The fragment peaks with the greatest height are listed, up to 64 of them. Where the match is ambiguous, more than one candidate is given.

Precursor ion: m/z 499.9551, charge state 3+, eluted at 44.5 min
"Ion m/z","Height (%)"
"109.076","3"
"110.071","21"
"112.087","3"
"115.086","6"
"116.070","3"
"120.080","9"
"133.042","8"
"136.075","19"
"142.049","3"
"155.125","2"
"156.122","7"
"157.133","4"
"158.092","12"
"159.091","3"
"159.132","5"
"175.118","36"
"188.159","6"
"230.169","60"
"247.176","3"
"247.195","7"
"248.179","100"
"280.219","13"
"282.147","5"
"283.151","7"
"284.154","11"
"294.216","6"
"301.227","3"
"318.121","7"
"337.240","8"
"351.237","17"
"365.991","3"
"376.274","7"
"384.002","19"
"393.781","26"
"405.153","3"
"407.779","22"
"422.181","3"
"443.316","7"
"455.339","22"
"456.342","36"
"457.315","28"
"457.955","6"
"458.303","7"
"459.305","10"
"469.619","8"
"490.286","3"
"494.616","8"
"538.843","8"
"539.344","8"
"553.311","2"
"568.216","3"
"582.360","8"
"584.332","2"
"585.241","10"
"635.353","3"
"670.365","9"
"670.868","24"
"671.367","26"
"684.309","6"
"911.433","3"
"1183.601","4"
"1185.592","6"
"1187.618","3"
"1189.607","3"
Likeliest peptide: (+229.16)-K(+229.16)NLVYSC(+57.02)R (firm, 99%)
Share of listed intensity explained: 36%
Cleavages seen: 7 of 7
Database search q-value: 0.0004
From protein: Nuclear receptor subfamily 2 group C member 1 (Nr2c1, Q505F1)
Position in protein: 131-138
Species: Mus musculus
Neutral mass: 1496.843 Da
Matched peaks: 230.169 is cleaved tag | 175.118 is y1 | 457.315 is b4²⁺ | 407.779 is b3²⁺ | 136.075 is immonium Y | 351.237 is b2²⁺ | 158.092 is y1-NH3 | 585.241 is y4 | 539.344 is b5²⁺ 13C | 133.042 is immonium C(cam) | 538.843 is b5²⁺ | 582.360 is b6²⁺ | 318.121 is y2-NH3 | 684.309 is y5 | 294.216 is b1²⁺ | 422.181 is y3 | 112.087 is immonium R-NH3 | 911.433 is y7 | 405.153 is y3-NH3 | 568.216 is y4-NH3

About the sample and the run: The biological source of the sample is Mus musculus. Conditions of this sample: material: CD4+ T cell blasts; extract: streptavidin affinity purification; mixed: p110δ-AviTag vs control pull-down, unstimulated vs TCR-stimulated. Digestion was done with trypsin. Mass spectrometer: Q Exactive Plus. Fragmentation method: HCD.